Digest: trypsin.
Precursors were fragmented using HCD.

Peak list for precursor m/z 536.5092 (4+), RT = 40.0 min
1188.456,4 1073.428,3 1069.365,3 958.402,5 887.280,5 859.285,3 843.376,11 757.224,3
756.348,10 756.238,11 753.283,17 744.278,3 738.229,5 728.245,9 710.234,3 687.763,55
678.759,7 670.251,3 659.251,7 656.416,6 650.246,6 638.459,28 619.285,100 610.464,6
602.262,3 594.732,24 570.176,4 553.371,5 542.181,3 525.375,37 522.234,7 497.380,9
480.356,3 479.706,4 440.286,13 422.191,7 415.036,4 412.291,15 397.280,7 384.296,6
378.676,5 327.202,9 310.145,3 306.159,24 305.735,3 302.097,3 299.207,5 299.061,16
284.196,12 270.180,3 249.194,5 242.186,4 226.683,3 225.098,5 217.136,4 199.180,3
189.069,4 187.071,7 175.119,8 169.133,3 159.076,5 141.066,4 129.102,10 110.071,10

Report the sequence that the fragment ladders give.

The precursor ion at m/z 536.5092 carries charge 4+, so its neutral mass is 2142.008 Da.

Take water plus a proton (19.018) as the start and read the y series from the C-terminus:
y1 175.119: +156.101 = R
y2 306.159: +131.040 = M
y4 522.234: +216.075 = a mass that would fit D + T, or E + S
y5 619.285: +97.051 = P
y6 756.348: +137.063 = H
y7 843.376: +87.028 = S
y8 958.402: +115.026 = D
y9 1073.428: +115.026 = D
y10 1188.456: +115.028 = D
Spacing between the final y ion and MH+: 954.56 = a gap, not read here

From the N-terminus, the b series, with one proton (1.007) as its origin:
b2 242.186: +241.179 = a mass that would fit K + L/I
b3 299.207: +57.021 = G
b4 412.291: +113.084 = L/I
b5 525.375: +113.084 = L/I
b6 638.459: +113.084 = L/I

Given the precursor mass, the b ion at 638.459 and the y ion at 1188.456 break bonds that are 317.11 apart: a mass that would fit M + W

From these steps alone: {241.179}GLLL{317.11}DDDSHP{216.075}MR. L = Leu or Ile.

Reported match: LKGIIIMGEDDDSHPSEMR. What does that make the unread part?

241.179 = LK (calculated 241.179)
317.11 = MGE (calculated 317.105)
216.075 = SE (calculated 216.075)
Its calculated mass is 2142.009 Da, and the precursor gives 2142.008.

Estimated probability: 0.99
Peaks accounted for: y5 = 619.285, y12^2 = 687.763, b5 = 525.375, b6 = 638.459, y2 = 306.159, y10^2 = 594.732, y13^2 = 753.283, b4 = 412.291, int GII = 284.196, y7 = 843.376, imm. H = 110.071, y6 = 756.348, a5 = 497.380, y1 = 175.119, int GIII = 397.280, y12-H2O^2 = 678.759, int GE = 187.071, y11^2 = 659.251, y7^2 = 422.191, y4 = 522.234, a6 = 610.464, a4 = 384.296, y11-H2O^2 = 650.246, int GE-CO = 159.076, int SH = 225.098, y6^2 = 378.676, y8 = 958.402, b3 = 299.207, y10 = 1188.456, b2 = 242.186, y8^2 = 479.706, int MG = 189.069, y13-H2O^2 = 744.278, y9 = 1073.428, y5-NH3 = 602.262, y5^2 = 310.145, int GED = 302.097